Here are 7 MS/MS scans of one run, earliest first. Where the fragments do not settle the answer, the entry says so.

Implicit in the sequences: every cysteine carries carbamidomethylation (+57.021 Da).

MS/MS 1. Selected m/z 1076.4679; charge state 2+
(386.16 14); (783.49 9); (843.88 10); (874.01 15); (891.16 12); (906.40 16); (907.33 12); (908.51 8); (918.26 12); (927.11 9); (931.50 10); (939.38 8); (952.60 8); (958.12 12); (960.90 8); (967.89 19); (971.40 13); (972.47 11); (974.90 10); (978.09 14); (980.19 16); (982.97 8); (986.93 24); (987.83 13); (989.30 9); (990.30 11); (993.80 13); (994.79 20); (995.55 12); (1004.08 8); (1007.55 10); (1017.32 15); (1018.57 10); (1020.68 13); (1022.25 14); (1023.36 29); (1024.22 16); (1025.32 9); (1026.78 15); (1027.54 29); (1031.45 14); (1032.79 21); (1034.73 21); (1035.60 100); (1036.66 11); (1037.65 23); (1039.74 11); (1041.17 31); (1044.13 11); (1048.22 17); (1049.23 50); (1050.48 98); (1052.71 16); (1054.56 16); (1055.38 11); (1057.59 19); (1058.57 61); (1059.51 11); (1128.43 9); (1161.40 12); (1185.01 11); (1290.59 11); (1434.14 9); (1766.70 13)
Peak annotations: 386.16 y_4, 1050.48 a_9
Plausible peptides:
1) LWQYGDVESDEEDQAPGGR at M+1, possible
2) LWQYGDVESDEEDQ(+0.98)APGGR, unlikely
3) GPECEYRHSEYARMNPR, unlikely

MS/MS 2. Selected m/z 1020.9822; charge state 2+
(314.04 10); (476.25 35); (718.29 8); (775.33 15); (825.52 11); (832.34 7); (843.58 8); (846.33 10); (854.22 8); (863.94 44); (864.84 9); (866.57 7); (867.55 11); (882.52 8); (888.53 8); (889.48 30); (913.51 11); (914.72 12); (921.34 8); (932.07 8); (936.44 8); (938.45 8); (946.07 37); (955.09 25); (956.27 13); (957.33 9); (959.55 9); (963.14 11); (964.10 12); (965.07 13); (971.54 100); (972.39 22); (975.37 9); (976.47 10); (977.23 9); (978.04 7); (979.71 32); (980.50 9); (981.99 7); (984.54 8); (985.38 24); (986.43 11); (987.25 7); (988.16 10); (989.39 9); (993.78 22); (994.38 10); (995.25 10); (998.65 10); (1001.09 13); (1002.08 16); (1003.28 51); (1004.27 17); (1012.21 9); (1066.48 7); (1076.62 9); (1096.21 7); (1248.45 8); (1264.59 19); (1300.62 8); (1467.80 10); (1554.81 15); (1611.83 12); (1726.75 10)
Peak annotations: 718.29 y_7, 775.33 y_8, 888.53 y_9, 975.37 y_10, 1076.62 y_11, 1264.59 y_13, 825.52 y_17++, 1066.48 b_10, 1467.80 b_15, 1248.45 b_12-H2O, 1012.21 parent-H2O++
Plausible peptides:
1) DLYQSAVGMTSLGSGNTPSR, likely

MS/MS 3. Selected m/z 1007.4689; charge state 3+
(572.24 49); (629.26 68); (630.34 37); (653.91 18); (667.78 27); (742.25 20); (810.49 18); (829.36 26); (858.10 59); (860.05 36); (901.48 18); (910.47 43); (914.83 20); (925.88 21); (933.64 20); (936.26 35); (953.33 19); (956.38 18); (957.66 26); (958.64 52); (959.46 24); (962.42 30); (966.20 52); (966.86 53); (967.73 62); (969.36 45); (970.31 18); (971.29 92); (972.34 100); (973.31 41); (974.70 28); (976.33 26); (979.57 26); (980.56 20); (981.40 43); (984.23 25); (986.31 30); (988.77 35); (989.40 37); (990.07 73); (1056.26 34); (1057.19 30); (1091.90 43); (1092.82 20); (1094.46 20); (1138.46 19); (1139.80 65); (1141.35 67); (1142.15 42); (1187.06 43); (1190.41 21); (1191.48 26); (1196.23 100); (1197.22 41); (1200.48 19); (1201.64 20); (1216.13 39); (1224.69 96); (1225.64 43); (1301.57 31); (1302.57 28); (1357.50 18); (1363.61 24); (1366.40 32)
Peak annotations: 572.24 y_4, 629.26 y_5, 742.25 y_6, 972.34 y_8, 1200.48 y_10, 1301.57 y_11, 667.78 b_11++, 810.49 b_14++, 860.05 b_15++, 910.47 b_16++, 967.73 b_17++, 1139.80 b_20++, 1196.23 b_21++, 1224.69 b_22++, 1366.40 b_24++, 901.48 b_16-H2O++, 630.34 y_5 isotope, 973.31 y_8 isotope, 1302.57 y_11 isotope
Plausible peptides:
1) VGEEERDDYQLIDGVTDIDDLGPWNR at M+1, probable

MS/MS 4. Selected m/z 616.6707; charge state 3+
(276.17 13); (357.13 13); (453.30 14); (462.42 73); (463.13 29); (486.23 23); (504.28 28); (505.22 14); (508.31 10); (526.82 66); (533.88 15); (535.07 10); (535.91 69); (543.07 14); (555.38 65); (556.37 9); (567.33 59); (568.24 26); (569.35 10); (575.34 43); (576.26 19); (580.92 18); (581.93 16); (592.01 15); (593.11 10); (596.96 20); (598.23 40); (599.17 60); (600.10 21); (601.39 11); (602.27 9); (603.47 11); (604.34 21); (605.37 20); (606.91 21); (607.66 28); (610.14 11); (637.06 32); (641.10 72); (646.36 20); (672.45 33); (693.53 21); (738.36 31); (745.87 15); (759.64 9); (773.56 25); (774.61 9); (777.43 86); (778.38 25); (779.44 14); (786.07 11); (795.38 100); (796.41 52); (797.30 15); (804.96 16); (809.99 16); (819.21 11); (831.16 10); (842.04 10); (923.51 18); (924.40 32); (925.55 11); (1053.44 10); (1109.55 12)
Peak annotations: 575.34 y_5, 738.36 y_6, 795.38 y_7, 923.51 y_8, 462.42 y_8++, 535.91 y_9++, 641.10 y_11++, 819.21 y_14++, 567.33 b_5, 777.43 b_7, 924.40 b_8, 526.82 b_9++, 1109.55 b_10, 555.38 b_10++, 637.06 b_11++, 693.53 b_12++, 646.36 b_6-H2O, 842.04 b_15-H2O++, 568.24 b_5 isotope, 576.26 y_5 isotope, 796.41 y_7 isotope, 925.55 b_8 isotope
Plausible peptides:
1) PINLEPIFQGYIDSLK at M+1, probable

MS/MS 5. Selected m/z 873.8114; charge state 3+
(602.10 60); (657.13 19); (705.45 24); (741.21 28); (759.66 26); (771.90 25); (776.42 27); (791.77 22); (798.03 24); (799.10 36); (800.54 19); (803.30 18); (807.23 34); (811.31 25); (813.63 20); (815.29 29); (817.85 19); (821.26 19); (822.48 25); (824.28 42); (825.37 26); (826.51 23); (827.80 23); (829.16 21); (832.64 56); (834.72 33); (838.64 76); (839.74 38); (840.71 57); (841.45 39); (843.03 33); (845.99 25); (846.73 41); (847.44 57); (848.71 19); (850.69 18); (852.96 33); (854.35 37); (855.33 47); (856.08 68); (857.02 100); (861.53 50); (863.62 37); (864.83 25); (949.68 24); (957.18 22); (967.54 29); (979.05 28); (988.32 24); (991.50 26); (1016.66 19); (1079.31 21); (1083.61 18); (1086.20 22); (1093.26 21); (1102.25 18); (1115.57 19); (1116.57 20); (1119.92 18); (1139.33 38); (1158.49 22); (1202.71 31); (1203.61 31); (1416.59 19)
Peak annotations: none made
Plausible peptides: none found

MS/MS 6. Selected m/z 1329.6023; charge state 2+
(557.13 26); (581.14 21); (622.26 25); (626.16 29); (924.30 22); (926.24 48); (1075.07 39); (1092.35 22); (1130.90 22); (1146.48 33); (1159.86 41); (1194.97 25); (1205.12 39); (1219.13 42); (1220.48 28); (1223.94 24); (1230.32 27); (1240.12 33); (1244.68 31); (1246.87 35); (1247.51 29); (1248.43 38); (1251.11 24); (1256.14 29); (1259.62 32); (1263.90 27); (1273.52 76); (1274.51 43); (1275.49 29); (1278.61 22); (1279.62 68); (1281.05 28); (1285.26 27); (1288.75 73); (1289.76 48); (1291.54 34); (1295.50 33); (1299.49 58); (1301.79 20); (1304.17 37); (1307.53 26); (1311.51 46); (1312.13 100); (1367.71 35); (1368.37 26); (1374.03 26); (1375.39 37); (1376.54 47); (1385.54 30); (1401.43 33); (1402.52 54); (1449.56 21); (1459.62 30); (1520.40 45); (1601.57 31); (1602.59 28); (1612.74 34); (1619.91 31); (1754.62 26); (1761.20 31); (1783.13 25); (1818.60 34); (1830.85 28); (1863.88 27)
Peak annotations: 924.30 y_8, 1273.52 y_11, 1401.43 y_12, 1601.57 y_14, 1830.85 y_16, 1385.54 b_12, 1619.91 b_14, 1863.88 b_16, 1367.71 b_12-H2O, 1274.51 y_11 isotope, 1602.59 y_14 isotope
Plausible peptides:
1) ASIEQWLQTEAQSFDEPSAQMVY, possible

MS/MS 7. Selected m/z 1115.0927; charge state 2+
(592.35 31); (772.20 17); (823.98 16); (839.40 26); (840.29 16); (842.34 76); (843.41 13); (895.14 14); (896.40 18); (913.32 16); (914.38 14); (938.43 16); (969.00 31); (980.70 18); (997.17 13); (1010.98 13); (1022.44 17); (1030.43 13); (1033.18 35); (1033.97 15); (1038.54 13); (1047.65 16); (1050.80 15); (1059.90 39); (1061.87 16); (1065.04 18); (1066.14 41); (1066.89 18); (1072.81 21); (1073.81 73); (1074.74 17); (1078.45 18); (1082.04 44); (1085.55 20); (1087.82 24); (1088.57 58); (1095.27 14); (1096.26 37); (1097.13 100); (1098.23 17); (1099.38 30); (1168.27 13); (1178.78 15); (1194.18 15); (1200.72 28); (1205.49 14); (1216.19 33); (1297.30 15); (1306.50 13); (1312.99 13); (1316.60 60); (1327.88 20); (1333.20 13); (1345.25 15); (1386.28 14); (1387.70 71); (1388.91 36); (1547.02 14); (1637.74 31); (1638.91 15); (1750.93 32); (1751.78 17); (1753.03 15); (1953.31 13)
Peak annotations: 592.35 y_5, 1316.60 y_12, 1387.70 y_13, 842.34 b_9, 913.32 b_10, 1637.74 b_17, 1750.93 b_18, 843.41 b_9 isotope, 1638.91 b_17 isotope, 1751.78 b_18 isotope
Plausible peptides:
1) TDPLGSISAAPWGSALILPISY, likely

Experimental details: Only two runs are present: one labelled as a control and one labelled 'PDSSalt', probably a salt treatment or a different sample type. The protease used was trypsin. The spectra were recorded with CID fragmentation. Fragments were measured at unit resolution, so match them within 0.5 m/z.